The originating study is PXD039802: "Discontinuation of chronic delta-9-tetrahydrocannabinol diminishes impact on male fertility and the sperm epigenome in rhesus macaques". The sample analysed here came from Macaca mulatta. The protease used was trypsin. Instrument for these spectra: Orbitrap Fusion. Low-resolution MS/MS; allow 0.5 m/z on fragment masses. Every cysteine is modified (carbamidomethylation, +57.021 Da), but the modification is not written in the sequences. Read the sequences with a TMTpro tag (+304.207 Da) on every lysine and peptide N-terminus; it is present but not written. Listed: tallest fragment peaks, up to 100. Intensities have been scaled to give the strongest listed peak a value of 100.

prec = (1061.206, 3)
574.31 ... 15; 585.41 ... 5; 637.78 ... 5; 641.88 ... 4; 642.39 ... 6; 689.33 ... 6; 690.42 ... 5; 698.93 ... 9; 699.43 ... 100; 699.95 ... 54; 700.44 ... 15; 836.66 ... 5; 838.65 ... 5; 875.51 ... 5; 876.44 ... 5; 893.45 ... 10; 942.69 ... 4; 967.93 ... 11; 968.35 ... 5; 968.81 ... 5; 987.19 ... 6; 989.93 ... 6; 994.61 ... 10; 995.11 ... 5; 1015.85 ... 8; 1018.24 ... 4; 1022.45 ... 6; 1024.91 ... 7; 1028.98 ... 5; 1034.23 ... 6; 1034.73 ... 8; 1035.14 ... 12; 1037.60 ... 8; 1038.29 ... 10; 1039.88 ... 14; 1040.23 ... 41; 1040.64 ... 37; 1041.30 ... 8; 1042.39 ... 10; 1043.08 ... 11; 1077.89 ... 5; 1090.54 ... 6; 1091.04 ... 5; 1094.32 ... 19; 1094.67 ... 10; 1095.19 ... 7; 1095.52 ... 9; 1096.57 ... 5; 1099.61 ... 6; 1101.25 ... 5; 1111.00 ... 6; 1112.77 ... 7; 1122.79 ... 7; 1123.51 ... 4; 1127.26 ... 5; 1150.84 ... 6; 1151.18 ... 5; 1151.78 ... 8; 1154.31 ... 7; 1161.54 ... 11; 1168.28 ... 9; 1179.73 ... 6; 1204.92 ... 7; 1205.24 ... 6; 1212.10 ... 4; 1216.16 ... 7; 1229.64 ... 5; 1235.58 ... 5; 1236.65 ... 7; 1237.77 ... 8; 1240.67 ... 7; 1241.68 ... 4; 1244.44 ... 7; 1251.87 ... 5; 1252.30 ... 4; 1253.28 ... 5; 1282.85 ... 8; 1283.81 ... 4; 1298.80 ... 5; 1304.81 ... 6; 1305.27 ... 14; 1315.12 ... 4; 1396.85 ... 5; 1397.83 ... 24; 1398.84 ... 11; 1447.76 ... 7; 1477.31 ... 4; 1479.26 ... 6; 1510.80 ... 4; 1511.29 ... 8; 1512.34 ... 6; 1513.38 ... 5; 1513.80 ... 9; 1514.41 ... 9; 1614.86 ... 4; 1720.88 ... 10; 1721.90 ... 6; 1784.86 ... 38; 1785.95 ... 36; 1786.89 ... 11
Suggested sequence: VKEFGIDPQNM(+15.99)FEFWDWVGGR [confident, 99%]
Modifications: oxidation on M11 | Theoretical neutral mass: 3180.5988 Da | Intensity explained: 29% | Cleavages seen: 9 of 20 | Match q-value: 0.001 | Precursor neutral mass: 3180.596 Da
Labelled peaks:
  574.31 y5+
  689.33 y6+
  875.51 y7+
  1022.45 y8+
  1784.86 y14+
  836.66 b2+
  1112.77 b4+
  1282.85 b6+
  699.43 b7++
  942.69 b11++
  1154.31 b14++
  1304.81 b16++
  1094.67 b4-H2O+
  1151.78 b5-H2O+ or y9+
  1397.83 b7+ or b17++
  1283.81 b6+ iso1
  1785.95 y14+ iso1